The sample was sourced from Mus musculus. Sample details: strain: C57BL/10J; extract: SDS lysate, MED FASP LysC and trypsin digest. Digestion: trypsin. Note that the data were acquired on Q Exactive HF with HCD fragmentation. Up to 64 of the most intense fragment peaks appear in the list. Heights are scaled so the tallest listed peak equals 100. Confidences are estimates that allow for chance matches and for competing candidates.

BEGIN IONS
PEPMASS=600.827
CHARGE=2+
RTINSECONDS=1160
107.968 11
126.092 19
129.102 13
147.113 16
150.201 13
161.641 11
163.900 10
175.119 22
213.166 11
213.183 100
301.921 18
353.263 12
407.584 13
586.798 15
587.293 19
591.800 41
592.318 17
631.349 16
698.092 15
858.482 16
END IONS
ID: no confident match
Observed mass: 1199.639 Da